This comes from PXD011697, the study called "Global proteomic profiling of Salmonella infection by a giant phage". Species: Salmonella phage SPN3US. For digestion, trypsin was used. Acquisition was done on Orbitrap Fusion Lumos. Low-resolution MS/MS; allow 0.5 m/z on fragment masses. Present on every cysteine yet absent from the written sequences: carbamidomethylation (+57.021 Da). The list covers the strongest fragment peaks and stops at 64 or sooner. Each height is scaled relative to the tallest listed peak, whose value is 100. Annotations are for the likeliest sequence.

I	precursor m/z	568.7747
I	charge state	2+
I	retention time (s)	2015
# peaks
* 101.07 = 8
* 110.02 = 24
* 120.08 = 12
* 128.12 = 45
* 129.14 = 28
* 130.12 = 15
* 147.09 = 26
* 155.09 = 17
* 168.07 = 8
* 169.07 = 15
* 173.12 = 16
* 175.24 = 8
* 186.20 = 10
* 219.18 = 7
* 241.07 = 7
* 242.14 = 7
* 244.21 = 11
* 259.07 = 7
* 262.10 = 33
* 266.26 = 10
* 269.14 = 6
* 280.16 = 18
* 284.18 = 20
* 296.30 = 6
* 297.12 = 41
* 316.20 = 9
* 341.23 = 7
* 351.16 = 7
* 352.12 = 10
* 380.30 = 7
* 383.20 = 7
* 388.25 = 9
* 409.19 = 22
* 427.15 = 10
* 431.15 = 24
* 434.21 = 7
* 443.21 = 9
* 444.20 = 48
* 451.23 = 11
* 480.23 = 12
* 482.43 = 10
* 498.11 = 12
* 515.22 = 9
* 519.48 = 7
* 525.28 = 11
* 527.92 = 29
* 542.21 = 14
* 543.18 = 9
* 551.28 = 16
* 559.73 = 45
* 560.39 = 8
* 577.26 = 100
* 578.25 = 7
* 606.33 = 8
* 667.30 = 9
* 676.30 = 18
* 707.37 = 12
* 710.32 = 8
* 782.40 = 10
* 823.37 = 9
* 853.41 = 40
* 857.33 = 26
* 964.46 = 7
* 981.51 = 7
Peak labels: a1 at 101.07; immonium F at 120.08; y1 at 147.09; b2-H2O at 168.07; b2-NH3 at 169.07; b2 at 186.20; y2 at 262.10; b3-NH3 at 297.12; y3 at 409.19; b4-H2O at 443.21; b4-NH3 at 444.20; y4 at 480.23; b5-H2O at 542.21; precursor-H2O++ at 559.73; y5 at 577.26; y5 13C at 578.25; y6 at 676.30; b7-H2O at 710.32; y7 at 823.37; b8-H2O at 857.33
First choice: QGQM[+15.9949]VPAFDK 99%
Chemical formula: C49H77N13O16S
Share of listed intensity explained: 45%
Residues whose order the peaks leave open: Q1-G2